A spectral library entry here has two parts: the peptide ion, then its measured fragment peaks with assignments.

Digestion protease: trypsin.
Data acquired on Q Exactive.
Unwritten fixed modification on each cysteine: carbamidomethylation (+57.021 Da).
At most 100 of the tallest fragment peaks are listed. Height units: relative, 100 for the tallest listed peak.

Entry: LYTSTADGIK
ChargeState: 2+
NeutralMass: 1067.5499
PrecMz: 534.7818
peaks:
  147.112: 21  # y1
  175.118: 12
  244.164: 8
  249.158: 100  # a2
  277.153: 26  # b2
  317.217: 33  # y3
  432.243: 31  # y4
  469.234: 12  # y9-H2O++
  503.281: 13  # y5
  525.774: 2  # prec-H2O++
  604.326: 13  # y6
  679.285: 11
  691.360: 30  # y7
  774.392: 8  # y8-H2O
  792.407: 93  # y8
  802.390: 7
  842.350: 5
  937.459: 7  # y9-H2O
  955.468: 11  # y9
Match confidence: 99%

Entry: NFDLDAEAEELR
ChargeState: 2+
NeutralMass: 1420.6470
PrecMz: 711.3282
peaks:
  175.118: 42  # y1
  197.127: 6
  201.121: 6
  215.137: 15  # internal EL-CO
  217.095: 13
  234.121: 100  # a2
  243.132: 6  # internal EL
  249.122: 35
  262.116: 63  # b2
  277.116: 31
  288.200: 27  # y2
  377.142: 42  # b3
  561.293: 22
  617.319: 23  # y5
  689.354: 26
  746.362: 23  # y6
  802.434: 14
  817.398: 49  # y7
  826.922: 22
  827.426: 25
  903.482: 48
  932.425: 88  # y8
  1032.523: 25
  1037.563: 27
  1045.509: 38  # y9
  1145.616: 6
  1160.532: 84  # y10
Match confidence: 99%

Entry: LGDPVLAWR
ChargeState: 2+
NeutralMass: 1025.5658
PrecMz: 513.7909
peaks:
  143.117: 11  # a2
  157.133: 3
  169.133: 26  # internal PV-CO
  171.112: 19  # b2
  175.118: 28  # y1
  185.164: 3
  197.127: 17  # internal PV
  199.180: 5
  235.107: 8
  286.138: 24  # b3
  361.196: 9  # y2
  371.222: 40  # y6++
  432.233: 32  # y3
  502.296: 5
  545.317: 69  # y4
  644.386: 21  # y5
  741.437: 100  # y6
  856.465: 17  # y7
  913.485: 27  # y8
Match confidence: 99%

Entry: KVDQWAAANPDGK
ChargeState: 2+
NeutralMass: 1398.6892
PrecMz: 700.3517
peaks:
  147.112: 11  # y1
  175.118: 20
  204.133: 83  # y2
  319.158: 8  # y3
  343.196: 22  # b3
  398.202: 17  # y4-H2O
  416.212: 100  # y4
  530.252: 23  # y5
  601.283: 31
  672.326: 32  # y7
  691.349: 8  # prec-H2O++
  691.840: 14  # prec-NH3++
  743.365: 35  # y8
  870.443: 10  # b8
  929.440: 23  # y9
  984.485: 17  # b9
  1172.531: 32  # y11
  1196.563: 12  # b11
  1271.587: 4  # y12
Match confidence: 99%

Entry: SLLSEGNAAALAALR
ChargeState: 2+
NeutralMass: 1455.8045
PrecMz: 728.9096
peaks:
  173.127: 65  # a2
  175.118: 21  # y1
  201.122: 100  # b2
  288.201: 7  # y2
  302.148: 11
  314.205: 19  # b3
  320.158: 8
  359.237: 9  # y3
  430.275: 16  # y4
  512.773: 3
  543.359: 18  # y5
  614.394: 36  # y6
  685.431: 55  # y7
  756.467: 31  # y8
  870.509: 16  # y9
  927.532: 83  # y10
  1024.532: 37
  1056.575: 40  # y11
  1143.605: 97  # y12
  1256.682: 13  # y13
Match confidence: 99%